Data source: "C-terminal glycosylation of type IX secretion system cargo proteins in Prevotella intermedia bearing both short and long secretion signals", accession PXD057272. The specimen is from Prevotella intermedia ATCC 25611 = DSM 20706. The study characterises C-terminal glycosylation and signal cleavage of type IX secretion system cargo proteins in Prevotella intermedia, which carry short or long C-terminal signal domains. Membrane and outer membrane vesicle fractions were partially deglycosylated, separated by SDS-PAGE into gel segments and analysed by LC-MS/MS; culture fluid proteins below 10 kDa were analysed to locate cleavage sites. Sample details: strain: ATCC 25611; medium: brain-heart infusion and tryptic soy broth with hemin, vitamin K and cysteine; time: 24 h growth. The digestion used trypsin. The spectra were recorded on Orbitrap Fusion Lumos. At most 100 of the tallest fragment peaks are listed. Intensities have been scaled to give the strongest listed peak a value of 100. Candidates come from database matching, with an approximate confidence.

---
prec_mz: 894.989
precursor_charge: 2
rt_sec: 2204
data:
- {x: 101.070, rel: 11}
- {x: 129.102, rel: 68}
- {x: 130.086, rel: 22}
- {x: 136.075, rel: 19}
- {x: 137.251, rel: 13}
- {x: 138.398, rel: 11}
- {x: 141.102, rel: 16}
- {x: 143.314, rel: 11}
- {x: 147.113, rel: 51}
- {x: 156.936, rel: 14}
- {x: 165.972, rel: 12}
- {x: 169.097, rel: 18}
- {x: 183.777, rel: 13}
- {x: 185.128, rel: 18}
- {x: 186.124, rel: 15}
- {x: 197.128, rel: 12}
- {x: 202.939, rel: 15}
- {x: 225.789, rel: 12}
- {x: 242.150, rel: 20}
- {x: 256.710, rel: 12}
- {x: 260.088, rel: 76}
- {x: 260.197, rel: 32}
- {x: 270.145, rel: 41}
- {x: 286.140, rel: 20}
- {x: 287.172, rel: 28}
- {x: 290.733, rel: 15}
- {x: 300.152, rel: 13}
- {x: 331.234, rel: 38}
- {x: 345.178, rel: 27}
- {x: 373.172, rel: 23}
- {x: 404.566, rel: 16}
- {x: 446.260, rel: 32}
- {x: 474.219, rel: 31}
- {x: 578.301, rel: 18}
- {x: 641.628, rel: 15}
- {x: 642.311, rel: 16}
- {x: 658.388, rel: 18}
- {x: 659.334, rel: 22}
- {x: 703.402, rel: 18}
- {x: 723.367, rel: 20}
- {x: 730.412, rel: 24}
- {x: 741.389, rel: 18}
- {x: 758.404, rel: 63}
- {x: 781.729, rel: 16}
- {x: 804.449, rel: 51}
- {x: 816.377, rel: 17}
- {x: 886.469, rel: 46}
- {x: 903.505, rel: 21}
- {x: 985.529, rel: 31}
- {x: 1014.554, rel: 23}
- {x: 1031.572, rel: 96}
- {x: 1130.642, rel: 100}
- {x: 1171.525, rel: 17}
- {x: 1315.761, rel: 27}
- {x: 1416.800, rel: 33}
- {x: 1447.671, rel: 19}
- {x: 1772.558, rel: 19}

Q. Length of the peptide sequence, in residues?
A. It contains 17 residues.

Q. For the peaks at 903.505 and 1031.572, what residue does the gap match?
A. The difference is 128.067, which corresponds to glutamine (Q), residue mass 128.059.

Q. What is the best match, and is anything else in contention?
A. SGDITK[Carbamidomethyl]VQVTSAVDALK (highly likely)

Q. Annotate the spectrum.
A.
147.113  y1
260.197  y2
331.234  y3
446.260  y4
703.402  y7
804.449  y8
903.505  y9
1031.572  y10
1130.642  y11
1315.761  y12
658.388  y12²⁺
1416.800  y13
260.088  b3
373.172  b4
474.219  b5
659.334  b6
758.404  b7
886.469  b8
985.529  b9
129.102  y1-H2O
130.086  y1-NH3
1014.554  y10-NH3
642.311  b6-NH3
578.301  b11-H2O²⁺
345.178  a4
730.412  a7
185.128  int(AL)
286.140  int(GDI)
287.172  int(TK[Carbamidomethyl])
101.070  imm. Q

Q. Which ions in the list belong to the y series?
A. y1, y2, y3, y4, y7, y8, y9, y10, y11, y12 and y13.

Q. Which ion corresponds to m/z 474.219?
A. That peak, m/z 474.219, is b5: the first 5 residues (SGDIT), charge 1+.

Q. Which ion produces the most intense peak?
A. m/z 1130.642 = y11; the last 11 residues (VQVTSAVDALK), charge 1+.

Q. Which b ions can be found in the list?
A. b3, b4, b5, b6, b7, b8 and b9.